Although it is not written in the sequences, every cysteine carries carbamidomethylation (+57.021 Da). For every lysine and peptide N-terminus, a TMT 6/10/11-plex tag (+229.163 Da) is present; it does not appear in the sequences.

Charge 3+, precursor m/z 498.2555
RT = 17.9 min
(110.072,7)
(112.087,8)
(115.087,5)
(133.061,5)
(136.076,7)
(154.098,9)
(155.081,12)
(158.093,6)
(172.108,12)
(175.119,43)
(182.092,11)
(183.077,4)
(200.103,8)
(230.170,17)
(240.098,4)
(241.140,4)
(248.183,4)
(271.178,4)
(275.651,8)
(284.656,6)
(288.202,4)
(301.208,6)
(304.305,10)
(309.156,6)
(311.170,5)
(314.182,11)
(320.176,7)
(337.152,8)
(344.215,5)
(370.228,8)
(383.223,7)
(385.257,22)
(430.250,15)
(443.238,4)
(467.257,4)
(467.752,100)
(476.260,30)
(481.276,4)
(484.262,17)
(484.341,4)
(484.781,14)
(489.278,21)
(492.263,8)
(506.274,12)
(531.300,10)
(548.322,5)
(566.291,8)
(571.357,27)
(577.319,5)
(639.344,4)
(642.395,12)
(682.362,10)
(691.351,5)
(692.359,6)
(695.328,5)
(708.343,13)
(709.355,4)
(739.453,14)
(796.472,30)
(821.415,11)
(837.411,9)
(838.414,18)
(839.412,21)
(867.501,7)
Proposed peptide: NHSAYNAPSFR
Confidence: secure
Next best: none
Elemental formula: C63[13C]4H98N19[15N]O19; Monoisotopic mass: 1491.7422 Da; Mass error: +1.7 ppm; Cleavages seen: 8 of 10; Neutral mass: 1491.745 Da; Order not shown by the fragments: P8-F10
Peaks accounted for: [(110.072, "imm. H"), (112.087, "imm. R-NH3"), (136.076, "imm. Y"), (158.093, "y1-NH3"), (175.119, "y1"), (230.170, "whole tag"), (241.140, "b2^2+"), (275.651, "b3-H2O^2+"), (284.656, "b3^2+"), (309.156, "y8^3+"), (311.170, "b4-H2O^2+"), (320.176, "b4^2+"), (344.215, "b1"), (481.276, "b2"), (506.274, "y4"), (577.319, "y5"), (639.344, "b4"), (691.351, "y6")]

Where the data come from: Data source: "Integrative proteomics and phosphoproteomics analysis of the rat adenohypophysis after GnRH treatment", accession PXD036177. The sample was sourced from Rattus norvegicus. Experimental condition: material: adenohypophysis; multiplexed conditions: negative control and GnRH (gonadorelin) treated. Protein cleavage by trypsin. Mass spectrometer Q Exactive HF, fragmentation HCD.